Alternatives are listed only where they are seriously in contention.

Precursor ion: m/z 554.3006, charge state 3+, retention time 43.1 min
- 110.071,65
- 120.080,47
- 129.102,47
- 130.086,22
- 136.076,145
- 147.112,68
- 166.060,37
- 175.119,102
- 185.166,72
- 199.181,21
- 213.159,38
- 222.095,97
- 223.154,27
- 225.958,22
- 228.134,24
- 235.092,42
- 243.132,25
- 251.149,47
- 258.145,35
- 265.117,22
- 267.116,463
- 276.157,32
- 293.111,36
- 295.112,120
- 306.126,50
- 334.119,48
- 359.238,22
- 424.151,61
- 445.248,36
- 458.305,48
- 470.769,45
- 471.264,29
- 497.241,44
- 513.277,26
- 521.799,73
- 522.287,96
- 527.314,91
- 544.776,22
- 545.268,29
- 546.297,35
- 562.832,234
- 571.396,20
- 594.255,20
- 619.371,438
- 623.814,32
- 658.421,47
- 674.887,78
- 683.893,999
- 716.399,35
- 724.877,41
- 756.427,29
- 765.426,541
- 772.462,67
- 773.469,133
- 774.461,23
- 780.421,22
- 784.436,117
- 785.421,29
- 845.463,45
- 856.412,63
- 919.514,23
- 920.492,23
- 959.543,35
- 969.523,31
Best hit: MYELALRPIEGNVR
Certainty: almost certain
Formula: C73H121N21O21S
Calculated mass: 1659.8767 Da
Explained intensity: 65%
Bond coverage: 9 of 13
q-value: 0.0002
Precursor neutral mass: 1659.880 Da
Residues whose order the peaks leave open: P8-E10, G11-V13
Explained peaks: Imm-Y (136.076), y1 (175.119), int EL (243.132), int YE-CO (265.117), a2 (267.116), int YE (293.111), b2 (295.112), b3 (424.151), y4 (445.248), y8++ (470.769), y9++ (527.314), y10++ (562.832), y11++ (619.371), y12-H2O++ (674.887), y12++ (683.893), y13-H2O++ (756.427), y13++ (765.426), y7 (784.436)

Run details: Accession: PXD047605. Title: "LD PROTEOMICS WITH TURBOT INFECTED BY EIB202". Sample organism: Scophthalmus maximus. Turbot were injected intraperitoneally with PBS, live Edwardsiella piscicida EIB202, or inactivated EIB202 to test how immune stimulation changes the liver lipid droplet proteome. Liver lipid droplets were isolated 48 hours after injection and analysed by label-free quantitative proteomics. The proteins underwent trypsin digestion. For these measurements the instrument was Q Exactive HF and fragmentation was done by HCD.